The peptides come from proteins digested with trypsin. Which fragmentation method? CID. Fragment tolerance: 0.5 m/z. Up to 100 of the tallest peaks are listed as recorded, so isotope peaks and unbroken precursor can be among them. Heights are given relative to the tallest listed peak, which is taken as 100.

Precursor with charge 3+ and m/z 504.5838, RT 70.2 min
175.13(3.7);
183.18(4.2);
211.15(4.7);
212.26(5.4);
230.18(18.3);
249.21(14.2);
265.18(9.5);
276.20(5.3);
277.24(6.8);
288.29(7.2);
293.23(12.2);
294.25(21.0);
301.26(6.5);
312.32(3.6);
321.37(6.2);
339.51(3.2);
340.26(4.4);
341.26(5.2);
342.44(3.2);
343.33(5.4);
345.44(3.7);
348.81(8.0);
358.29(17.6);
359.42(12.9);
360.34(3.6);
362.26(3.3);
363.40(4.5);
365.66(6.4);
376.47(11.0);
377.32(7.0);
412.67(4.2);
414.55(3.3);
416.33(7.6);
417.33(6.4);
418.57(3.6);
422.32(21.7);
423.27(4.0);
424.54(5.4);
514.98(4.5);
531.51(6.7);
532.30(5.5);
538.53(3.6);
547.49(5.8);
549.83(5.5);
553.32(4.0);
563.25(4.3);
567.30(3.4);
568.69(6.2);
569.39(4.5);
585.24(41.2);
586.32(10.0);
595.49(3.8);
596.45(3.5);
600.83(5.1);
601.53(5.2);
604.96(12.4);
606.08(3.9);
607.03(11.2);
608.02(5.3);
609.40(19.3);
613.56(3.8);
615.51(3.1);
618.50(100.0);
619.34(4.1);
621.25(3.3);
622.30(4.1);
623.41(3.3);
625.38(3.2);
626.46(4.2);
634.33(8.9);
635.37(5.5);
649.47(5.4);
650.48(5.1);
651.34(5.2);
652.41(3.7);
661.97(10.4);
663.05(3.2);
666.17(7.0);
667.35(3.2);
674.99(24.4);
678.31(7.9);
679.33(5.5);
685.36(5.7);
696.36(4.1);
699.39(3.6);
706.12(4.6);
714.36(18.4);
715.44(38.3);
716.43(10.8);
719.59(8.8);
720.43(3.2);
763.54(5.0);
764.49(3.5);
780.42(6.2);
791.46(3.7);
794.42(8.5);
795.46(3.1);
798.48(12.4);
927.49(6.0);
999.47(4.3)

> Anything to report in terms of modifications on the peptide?
The answer is no.

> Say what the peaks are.
y4 (422.32) | y5 +Y (585.24) | y5++ (293.23) | y6 +E (714.36) | y9 +DGL (999.47) | y11++ +VH (618.50) | y12++ +L (674.99) | b2 +YL (277.24) | b6 (685.36) | b7 +L (798.48) | b8 +E (927.49) | y5-H2O (567.30) | y11-H2O++ (609.40) | a2 (249.21) | y4 isotope (423.27) | y5 isotope (586.32)

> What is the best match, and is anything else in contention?
YLVHDGLEYTSSK (0.99)

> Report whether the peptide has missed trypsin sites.
It has none.

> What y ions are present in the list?
y4, y5, y6, y9, y11 and y12.